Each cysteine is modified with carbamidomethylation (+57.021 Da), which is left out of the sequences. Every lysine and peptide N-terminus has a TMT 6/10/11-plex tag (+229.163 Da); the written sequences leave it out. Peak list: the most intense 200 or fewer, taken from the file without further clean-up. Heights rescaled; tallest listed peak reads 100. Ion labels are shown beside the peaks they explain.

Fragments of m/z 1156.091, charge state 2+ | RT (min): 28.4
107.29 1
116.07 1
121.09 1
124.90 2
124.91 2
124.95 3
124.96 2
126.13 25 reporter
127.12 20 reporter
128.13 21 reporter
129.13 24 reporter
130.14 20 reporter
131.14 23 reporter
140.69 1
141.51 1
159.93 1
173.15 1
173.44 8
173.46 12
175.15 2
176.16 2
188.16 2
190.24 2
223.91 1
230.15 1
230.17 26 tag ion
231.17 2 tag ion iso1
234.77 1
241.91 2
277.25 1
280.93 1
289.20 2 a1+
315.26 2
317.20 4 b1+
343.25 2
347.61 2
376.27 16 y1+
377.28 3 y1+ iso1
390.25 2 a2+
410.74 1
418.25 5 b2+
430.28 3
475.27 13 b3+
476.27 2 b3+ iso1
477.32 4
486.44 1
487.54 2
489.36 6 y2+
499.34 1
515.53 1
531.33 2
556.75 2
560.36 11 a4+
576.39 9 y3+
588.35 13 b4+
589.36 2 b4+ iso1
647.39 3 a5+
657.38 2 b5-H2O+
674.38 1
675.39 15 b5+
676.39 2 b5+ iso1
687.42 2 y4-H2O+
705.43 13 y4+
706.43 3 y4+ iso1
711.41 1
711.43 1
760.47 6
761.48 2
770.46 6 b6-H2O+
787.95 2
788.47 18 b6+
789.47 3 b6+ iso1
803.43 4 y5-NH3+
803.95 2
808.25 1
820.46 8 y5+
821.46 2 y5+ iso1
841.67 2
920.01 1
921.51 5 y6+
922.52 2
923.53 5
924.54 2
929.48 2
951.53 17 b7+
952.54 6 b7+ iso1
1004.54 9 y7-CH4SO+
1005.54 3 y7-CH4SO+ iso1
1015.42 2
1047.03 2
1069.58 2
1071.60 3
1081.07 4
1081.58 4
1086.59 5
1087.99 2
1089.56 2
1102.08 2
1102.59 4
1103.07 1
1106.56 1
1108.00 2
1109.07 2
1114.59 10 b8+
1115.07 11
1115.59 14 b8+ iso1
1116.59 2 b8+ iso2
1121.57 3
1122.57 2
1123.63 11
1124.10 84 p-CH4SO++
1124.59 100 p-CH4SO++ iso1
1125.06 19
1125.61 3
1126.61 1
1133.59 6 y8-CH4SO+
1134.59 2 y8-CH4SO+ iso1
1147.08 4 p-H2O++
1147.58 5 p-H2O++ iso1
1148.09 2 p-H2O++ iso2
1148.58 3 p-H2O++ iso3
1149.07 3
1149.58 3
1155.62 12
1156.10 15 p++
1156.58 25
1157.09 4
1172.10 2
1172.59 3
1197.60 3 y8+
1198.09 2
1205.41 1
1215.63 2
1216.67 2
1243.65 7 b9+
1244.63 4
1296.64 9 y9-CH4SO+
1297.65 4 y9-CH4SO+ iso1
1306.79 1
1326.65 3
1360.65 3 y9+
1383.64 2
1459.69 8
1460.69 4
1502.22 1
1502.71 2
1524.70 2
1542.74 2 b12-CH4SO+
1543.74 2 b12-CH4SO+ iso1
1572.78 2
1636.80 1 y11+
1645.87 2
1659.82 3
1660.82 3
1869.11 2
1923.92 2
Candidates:
- STGISLYYEM(ox)TDESLK, probability 0.99
PTMs: oxidation on M10 | Calculated mass: 2310.1707 Da | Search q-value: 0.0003 | Measured neutral mass: 2310.167 Da | Order not shown by the fragments: none

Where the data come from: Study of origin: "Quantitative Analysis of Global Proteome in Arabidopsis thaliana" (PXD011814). Organism: Arabidopsis thaliana. The sample: material: seedling. Protein digestion was performed with trypsin. Spectra were recorded on Q Exactive using HCD fragmentation.